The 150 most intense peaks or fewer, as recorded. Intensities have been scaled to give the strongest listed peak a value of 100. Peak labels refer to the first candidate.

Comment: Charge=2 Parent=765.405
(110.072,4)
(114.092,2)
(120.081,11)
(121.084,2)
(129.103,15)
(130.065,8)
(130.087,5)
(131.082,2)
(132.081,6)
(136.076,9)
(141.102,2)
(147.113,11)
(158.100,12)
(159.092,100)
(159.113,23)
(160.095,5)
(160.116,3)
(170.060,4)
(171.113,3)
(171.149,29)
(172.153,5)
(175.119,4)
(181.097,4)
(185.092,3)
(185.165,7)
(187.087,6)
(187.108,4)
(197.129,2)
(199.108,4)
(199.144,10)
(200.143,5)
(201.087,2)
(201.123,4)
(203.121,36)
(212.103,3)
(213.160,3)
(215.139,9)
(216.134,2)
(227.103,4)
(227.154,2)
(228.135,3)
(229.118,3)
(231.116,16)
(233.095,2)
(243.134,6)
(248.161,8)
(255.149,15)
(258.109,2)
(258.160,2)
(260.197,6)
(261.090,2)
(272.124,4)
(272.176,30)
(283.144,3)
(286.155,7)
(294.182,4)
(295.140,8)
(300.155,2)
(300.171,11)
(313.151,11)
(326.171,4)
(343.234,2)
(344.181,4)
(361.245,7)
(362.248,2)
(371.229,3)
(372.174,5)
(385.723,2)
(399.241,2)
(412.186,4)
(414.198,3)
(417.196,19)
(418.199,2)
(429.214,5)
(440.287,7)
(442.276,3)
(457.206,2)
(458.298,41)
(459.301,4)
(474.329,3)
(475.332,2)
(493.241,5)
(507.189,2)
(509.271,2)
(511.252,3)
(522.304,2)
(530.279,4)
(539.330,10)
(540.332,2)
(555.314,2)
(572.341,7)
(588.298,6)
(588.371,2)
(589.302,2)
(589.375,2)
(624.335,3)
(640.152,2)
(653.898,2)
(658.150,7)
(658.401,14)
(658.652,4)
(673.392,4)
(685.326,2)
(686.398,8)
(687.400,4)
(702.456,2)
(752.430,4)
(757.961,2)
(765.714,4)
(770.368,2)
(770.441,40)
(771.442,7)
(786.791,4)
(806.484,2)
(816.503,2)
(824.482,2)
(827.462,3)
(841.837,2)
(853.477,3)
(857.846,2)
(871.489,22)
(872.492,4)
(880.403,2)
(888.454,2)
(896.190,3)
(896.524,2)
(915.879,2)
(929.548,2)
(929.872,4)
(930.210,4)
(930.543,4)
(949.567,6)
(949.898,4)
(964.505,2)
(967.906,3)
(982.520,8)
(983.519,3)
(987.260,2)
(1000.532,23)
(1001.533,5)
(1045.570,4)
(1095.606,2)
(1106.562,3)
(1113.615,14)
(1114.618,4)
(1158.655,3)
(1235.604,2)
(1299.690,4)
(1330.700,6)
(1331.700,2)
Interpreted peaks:
129.103 → y1-H2O
130.087 → y1-NH3
147.113 → y1
159.092 → imm. W
160.095 → imm. W isotope
171.113 → internal-TP-CO
181.097 → internal-TP-H2O
197.129 → internal-TL-H2O
199.108 → internal-TP
203.121 → a2
212.103 → internal-NP
215.139 → internal-TL
231.116 → b2
243.134 → internal-IE
258.160 → internal-VW-CO
260.197 → y2
272.176 → internal-WI-CO
286.155 → internal-VW
295.140 → internal-PTN-H2O
300.155 → internal-TPT
300.171 → internal-WI
313.151 → internal-PTN
326.171 → internal-IET-H2O
343.234 → y3-H2O
344.181 → internal-IET
361.245 → y3
362.248 → y3 isotope
385.723 → y7 2+
399.241 → internal-VWI
414.198 → internal-TPTN
417.196 → b3
418.199 → b3 isotope
429.214 → internal-WIE
440.287 → y4-H2O
458.298 → y4
459.301 → y4 isotope
511.252 → internal-PTNPT
530.279 → b4
555.314 → y5-NH3
572.341 → y5
624.335 → internal-PTNPTL
673.392 → y6
752.430 → y7-H2O
770.441 → y7
771.442 → y7 isotope
853.477 → y8-H2O
871.489 → y8
872.492 → y8 isotope
982.520 → y9-H2O
983.519 → y9-H2O isotope
1000.532 → y9
1001.533 → y9 isotope
1095.606 → y10-H2O
1113.615 → y10
1114.618 → y10 isotope
1299.690 → y11
Peptide: MVWIETPTNPTLK
Match confidence: near certain, 99%
Mods: none
Elemental formula: C70H112N16O20S
Theoretical neutral mass: 1528.7960 Da
Explained intensity: 58%
Bond coverage: 11 of 12
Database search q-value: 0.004
Residues whose order the peaks leave open: M1-V2

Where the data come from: Peptides were produced with trypsin as the protease. Tandem mass spectra were obtained on Q Exactive by means of HCD fragmentation.